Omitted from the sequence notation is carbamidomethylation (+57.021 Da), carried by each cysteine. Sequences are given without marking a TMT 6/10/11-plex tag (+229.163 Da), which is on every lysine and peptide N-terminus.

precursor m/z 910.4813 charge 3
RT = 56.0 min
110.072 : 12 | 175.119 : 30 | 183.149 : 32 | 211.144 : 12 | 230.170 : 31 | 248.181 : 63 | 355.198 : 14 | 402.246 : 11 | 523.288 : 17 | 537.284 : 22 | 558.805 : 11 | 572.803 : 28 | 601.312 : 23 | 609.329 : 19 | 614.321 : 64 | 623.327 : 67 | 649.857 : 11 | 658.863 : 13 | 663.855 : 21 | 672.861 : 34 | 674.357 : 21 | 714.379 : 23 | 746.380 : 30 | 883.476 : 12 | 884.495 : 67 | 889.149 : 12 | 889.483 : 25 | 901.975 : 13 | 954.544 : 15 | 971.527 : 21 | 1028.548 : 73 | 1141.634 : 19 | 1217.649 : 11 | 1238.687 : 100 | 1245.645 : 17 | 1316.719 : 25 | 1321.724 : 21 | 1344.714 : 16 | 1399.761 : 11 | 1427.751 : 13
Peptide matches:
1. RLEEVGCATVM[+15.9949]PLGSPIGSGQGIR 0.90
Modifications: oxidation on M11
Chemical formula: C112[13C]4H198N33[15N]O37S2
Calculated mass: 2728.4203 Da
Error: +0.6 ppm
Explained intensity: 76%
Bond coverage: 11 of 23
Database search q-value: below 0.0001
Explained peaks: 175.119 = y1, 183.149 = int PL-CO, 211.144 = int PL, 230.170 = tag ion, 355.198 = int PLGS, 537.284 = b7++, 572.803 = b8++, 614.321 = b9-H2O++, 623.327 = b9++, 663.855 = b10-H2O++, 672.861 = b10++, 674.357 = y7, 746.380 = b11++, 884.495 = y9, 889.149 = prec-CH4SO+++, 889.483 = prec-CH4SO+++ 13C, 971.527 = y10, 1028.548 = y11, 1141.634 = y12, 1217.649 = a9, 1238.687 = y13, 1245.645 = b9, 1316.719 = a10, 1321.724 = y14-CH4SO, 1344.714 = b10, 1427.751 = b11-CH4SO

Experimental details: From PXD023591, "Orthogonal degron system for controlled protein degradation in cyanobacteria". Taxon: Synechococcus elongatus PCC 7942 = FACHB-805. Sample conditions: strain: PCC 7942; method: TMT labelling, nanoLC-MS/MS Q Exactive HF-X, HCD DDA; mixed conditions: uninduced, 2 h induced, 4 h induced degron system (3 replicates each). Digestion of the proteins employed trypsin.